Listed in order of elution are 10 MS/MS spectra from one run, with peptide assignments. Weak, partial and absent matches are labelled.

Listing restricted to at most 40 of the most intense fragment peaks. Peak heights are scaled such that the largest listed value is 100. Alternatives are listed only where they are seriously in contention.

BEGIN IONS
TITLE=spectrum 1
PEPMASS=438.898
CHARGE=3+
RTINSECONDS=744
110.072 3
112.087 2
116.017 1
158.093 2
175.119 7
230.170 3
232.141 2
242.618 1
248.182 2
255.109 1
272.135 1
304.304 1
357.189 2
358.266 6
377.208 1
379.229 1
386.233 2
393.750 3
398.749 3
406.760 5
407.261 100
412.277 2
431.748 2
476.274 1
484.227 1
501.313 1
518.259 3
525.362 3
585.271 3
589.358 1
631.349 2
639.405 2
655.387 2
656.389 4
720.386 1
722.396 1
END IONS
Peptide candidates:
  [+229.1629]-QC[+57.0215]LVTHN[+0.9840]GR (confidence 75%)
Matched peaks:
110.07	immonium H
112.09	immonium R-NH3
158.09	y1-NH3
175.12	y1
230.17	whole tag
232.14	y2
242.62	y4++
484.23	y4
518.26	b2
585.27	y5
631.35	b3

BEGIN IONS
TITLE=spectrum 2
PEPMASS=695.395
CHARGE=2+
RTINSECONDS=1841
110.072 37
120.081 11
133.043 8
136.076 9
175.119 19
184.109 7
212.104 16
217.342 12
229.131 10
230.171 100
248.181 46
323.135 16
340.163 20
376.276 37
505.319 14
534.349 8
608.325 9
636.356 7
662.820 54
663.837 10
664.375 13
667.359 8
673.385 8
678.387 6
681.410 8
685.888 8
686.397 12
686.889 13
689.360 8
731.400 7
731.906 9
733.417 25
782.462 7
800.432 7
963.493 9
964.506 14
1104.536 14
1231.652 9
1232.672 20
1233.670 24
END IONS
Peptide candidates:
  [+229.1629]-TNYTFGTK[+229.1629] (confidence 70%)
Matched peaks:
120.08	immonium F
136.08	immonium Y
230.17	whole tag
376.28	y1
534.35	y3
608.33	b3
681.41	y4
782.46	y5

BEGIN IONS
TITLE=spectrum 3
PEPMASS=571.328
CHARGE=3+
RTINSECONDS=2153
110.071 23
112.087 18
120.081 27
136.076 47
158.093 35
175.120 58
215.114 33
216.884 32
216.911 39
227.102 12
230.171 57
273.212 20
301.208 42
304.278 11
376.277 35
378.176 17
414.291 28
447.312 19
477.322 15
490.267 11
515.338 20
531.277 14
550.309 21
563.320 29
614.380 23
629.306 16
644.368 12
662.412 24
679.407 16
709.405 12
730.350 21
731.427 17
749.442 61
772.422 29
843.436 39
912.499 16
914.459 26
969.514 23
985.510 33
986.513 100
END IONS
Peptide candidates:
  [+229.1629]-DWLQPEVHTK[+229.1629] isolated at M+1 (confidence 75%)
Matched peaks:
110.07	immonium H
230.17	whole tag
376.28	y1
477.32	y2
531.28	b2
614.38	y3
644.37	b3
772.42	b4

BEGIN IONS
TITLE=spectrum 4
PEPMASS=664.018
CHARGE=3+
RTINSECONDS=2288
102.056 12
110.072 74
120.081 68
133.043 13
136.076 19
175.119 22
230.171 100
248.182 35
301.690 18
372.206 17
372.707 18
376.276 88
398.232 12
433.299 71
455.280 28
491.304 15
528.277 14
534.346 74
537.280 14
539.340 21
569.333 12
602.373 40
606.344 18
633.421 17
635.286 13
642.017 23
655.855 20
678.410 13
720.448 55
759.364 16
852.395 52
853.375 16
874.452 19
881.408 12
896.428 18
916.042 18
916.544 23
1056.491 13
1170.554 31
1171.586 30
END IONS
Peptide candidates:
  [+229.1629]-HLSEVALQ[+0.9840]TALSC[+57.0215]SSR isolated at M+1 (confidence 25%)
  [+229.1629]-ELSENGVPEGEWGK[+229.1629] isolated at M+1 (confidence 5%)
  [+229.1629]-HLSEVALQTALSC[+57.0215]SSR isolated at M+2 (confidence 5%)
Matched peaks, taking the likeliest candidate:
102.06	immonium E
110.07	immonium H
133.04	immonium C(cam)
175.12	y1
230.17	whole tag
398.23	b5++
539.34	a3
881.41	y8

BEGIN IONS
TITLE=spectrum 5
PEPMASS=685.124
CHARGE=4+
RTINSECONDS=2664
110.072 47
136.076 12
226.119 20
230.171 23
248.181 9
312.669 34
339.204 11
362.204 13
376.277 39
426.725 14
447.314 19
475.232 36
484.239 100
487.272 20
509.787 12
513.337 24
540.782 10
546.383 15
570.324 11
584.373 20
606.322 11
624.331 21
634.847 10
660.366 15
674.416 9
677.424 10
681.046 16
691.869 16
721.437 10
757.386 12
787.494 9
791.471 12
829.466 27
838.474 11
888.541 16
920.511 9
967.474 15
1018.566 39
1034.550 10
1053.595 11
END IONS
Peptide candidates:
  [+229.1629]-AADHVEDLPGALSTLS[-18.0106]DLHAHK[+229.1629] (confidence 50%)
  [+229.1629]-AADHVEDLPGALSTLSD[-18.0106]LHAHK[+229.1629] (confidence 40%)
Localization is not certain.
Matched peaks, taking the likeliest candidate:
110.07	immonium H
226.12	internal PGA
230.17	whole tag
312.67	b4++
339.20	internal LPGA
362.20	b5++
376.28	y1
426.73	b6++
475.23	b7-H2O++
484.24	b7++
487.27	b3
509.79	y7++
513.34	y2
540.78	b8++
584.37	y3
606.32	b4-H2O
624.33	b4
660.37	y10++
721.44	y4
829.47	y14++
967.47	b7
1018.57	y7

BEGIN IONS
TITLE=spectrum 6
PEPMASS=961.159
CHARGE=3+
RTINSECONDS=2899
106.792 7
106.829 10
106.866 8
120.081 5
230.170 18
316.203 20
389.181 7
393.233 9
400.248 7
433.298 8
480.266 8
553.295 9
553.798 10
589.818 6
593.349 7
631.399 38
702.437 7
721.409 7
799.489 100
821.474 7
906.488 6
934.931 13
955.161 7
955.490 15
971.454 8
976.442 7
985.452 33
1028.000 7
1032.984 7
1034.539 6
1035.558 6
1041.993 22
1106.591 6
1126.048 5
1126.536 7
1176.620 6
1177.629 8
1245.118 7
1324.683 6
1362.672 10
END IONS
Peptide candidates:
  [+229.1629]-YSIQNAQAAFC[+57.0215]FSETIPAPTGK[+229.1629] with a sodium ion in place of a proton (+21.982 Da) (unlocalised) (confidence 90%)
Taxon: Rattus norvegicus
Matched peaks:
120.08	immonium F
230.17	whole tag
316.20	y4++
393.23	b1
400.25	y6++
433.30	y2
480.27	b2
593.35	b3
631.40	y4
702.44	y5
721.41	b4
799.49	y6
906.49	b6
955.16	p-H2O+++
955.49	p-NH3+++
1034.54	b7
1176.62	b9
1177.63	b9 isotope
1245.12	y21++

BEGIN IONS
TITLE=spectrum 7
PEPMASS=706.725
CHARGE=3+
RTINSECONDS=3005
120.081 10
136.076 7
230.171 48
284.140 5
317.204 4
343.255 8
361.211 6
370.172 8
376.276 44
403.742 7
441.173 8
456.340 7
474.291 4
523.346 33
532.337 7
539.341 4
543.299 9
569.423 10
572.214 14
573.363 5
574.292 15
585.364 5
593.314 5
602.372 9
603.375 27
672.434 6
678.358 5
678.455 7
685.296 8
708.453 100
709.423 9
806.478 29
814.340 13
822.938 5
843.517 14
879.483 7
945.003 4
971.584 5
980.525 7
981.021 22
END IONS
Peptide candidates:
  [+229.1629]-MIVVLGEIGGTEEYK[+229.1629] + a sodium ion in place of a proton (+21.982 Da) (site open) (confidence 90%)
Taxon: Rattus norvegicus
Matched peaks:
136.08	immonium Y
230.17	whole tag
361.21	b1
376.28	y1
474.29	b2
539.34	y2
573.36	b3
574.29	y8++
672.43	b4
822.94	y13++
879.48	y14++
971.58	b7

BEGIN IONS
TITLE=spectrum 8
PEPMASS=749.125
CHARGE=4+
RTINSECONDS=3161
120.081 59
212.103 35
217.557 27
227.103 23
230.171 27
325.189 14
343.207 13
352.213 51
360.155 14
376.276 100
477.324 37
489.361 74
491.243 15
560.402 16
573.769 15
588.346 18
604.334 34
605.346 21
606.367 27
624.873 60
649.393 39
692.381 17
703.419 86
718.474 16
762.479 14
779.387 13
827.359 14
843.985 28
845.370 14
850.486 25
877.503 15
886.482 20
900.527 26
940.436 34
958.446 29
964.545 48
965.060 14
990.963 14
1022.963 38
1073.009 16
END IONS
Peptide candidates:
  [+229.1629]-NM[+15.9949]IPFDQMTIDDLNEVFPETK[+229.1629] with a sodium ion in place of a proton (+21.982 Da); the site is not settled (confidence 40%)
Matched peaks:
120.08	immonium F
230.17	whole tag
343.21	y4-H2O++
352.21	y4++
360.16	internal PFD
376.28	y1
477.32	y2
604.33	b3
606.37	y3
703.42	y4
779.39	y11++
850.49	y5

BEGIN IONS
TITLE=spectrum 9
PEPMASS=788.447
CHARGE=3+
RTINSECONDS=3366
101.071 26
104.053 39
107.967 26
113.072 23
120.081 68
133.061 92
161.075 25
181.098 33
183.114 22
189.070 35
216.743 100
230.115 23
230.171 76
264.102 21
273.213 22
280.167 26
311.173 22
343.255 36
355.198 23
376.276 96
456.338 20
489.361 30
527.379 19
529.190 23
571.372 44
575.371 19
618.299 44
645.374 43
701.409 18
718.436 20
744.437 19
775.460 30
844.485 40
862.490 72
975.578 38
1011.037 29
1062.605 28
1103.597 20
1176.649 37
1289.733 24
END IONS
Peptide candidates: no confident match

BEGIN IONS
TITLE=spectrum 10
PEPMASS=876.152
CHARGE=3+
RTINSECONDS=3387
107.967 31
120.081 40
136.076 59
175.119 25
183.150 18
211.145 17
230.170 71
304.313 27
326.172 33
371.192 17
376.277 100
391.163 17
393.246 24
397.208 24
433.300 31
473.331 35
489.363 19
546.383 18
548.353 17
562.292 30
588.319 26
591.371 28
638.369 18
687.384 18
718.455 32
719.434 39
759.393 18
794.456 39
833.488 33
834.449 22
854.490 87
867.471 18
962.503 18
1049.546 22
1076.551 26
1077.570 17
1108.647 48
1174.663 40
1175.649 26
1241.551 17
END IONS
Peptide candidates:
  [+229.1629]-VYVQQN[+0.9840]NVENVYNLGLIIFR isolated at M+1 (confidence 50%)
  [+229.1629]-VYVQQ[+0.9840]NNVENVYNLGLIIFR isolated at M+1 (confidence 5%)
  [+229.1629]-VYVQQNN[+0.9840]VENVYNLGLIIFR isolated at M+1 (confidence 5%)
Matched peaks, taking the likeliest candidate:
120.08	immonium F
136.08	immonium Y
175.12	y1
230.17	whole tag
548.35	y4
591.37	b3
718.46	y6
719.43	b4
962.50	b6
1076.55	b7
1108.65	y9

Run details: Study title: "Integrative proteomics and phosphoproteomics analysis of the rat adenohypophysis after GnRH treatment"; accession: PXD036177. Derived from Rattus norvegicus. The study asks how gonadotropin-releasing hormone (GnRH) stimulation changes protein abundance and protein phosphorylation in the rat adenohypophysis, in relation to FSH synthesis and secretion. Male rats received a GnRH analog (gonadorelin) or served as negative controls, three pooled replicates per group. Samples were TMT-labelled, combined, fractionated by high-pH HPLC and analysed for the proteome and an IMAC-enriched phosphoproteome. Conditions of this sample: material: adenohypophysis; multiplexed conditions: negative control and GnRH (gonadorelin) treated. Digest: trypsin. MS2 spectra: HCD, acquired on Q Exactive HF.